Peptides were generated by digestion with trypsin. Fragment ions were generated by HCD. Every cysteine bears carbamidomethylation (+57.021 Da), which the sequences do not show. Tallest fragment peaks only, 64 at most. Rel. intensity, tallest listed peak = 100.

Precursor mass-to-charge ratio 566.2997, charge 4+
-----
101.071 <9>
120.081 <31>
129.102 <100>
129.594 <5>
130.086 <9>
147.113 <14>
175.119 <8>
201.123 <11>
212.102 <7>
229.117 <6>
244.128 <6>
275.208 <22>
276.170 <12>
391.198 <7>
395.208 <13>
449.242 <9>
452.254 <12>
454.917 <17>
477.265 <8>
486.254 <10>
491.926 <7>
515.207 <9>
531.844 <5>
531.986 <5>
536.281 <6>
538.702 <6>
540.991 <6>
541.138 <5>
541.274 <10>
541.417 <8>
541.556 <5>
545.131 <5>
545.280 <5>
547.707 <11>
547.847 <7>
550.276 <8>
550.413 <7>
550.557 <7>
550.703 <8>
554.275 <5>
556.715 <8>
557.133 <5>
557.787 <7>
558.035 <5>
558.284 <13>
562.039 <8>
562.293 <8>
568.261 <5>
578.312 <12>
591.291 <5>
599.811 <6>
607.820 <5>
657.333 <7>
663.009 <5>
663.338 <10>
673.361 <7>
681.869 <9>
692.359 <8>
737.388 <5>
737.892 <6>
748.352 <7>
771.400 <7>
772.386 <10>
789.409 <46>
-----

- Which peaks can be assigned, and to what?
  y1-H2O 129.102 | y7 789.409 | imm F 120.081 | y2 275.208 | y1 147.113 | y7++ 395.208 | y5 578.312 | b2 276.170 | internal-DL-CO 201.123 | y7-NH3 772.386 | y17+++ 13C 663.338 | internal-KDLE 486.254 | internal-PNTSD 515.207 | y1-NH3 130.086 | b11+++ 449.242 | imm Q 101.071 | y6 692.359 | parent-NH3++++ 562.039 | b14+++ 562.293 | y4 477.265 | b3 391.198 | internal-PN 212.102 | b11++ 673.361 | y7-H2O 771.400 | b6 748.352 | b12+++ 491.926 | internal-DL 229.117 | b4-NH3++ 244.128 | b12++ 13C 737.892 | b12++ 737.388 | y17+++ 663.009 | y2-NH3++ 129.594

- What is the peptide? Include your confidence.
  FKDLEDKKVNQQPNTSDKK (99%)

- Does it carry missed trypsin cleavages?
  The chain stayed uncut after K2, K7, K8 and K18, which makes 4.

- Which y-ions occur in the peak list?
  y1, y2, y4, y5, y6, y7 and y17.

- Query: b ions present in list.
  b2, b3, b6, b11, b12 and b14.